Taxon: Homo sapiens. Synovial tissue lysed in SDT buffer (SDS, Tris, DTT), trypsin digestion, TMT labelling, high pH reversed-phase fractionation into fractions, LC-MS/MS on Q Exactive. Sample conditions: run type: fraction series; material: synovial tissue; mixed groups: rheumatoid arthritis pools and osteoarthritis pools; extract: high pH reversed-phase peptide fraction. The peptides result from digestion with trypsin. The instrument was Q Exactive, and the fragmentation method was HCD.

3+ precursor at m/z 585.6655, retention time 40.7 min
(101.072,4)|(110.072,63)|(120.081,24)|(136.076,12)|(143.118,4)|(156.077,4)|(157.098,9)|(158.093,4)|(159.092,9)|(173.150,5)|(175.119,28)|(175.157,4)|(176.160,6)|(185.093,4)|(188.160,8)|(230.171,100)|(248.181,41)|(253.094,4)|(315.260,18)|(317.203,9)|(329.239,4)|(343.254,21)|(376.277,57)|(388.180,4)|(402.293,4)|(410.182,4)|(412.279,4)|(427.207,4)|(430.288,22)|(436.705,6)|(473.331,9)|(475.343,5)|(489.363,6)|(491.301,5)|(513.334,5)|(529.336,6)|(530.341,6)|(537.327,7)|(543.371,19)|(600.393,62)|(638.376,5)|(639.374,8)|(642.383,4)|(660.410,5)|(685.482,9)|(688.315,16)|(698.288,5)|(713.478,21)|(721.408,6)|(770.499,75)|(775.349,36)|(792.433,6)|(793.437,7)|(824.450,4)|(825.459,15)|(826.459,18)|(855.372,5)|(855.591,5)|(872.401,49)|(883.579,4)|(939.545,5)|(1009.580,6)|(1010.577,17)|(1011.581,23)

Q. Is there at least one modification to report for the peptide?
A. Yes, a TMT 6/10/11-plex tag on the N-terminus.

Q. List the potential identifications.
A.
* [TMT6plex]-SLLGLGLPSGGFHDR | near certain, 99%

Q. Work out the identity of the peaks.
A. 110.072 -> imm H, 120.081 -> imm F, 157.098 -> int. PS-CO, 158.093 -> y1-NH3, 175.119 -> y1, 185.093 -> int. PS, 230.171 -> whole tag, 253.094 -> int. HD, 317.203 -> b1, 388.180 -> y7 2+, 402.293 -> a2, 410.182 -> y3-NH3, 412.279 -> b2-H2O, 427.207 -> y3, 430.288 -> b2, 436.705 -> y8 2+, 543.371 -> b3, 600.393 -> b4, 685.482 -> a5, 688.315 -> y6, 713.478 -> b5, 770.499 -> b6, 775.349 -> y7, 855.372 -> y8-NH3, 855.591 -> a7, 872.401 -> y8, 883.579 -> b7

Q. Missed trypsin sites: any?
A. Zero.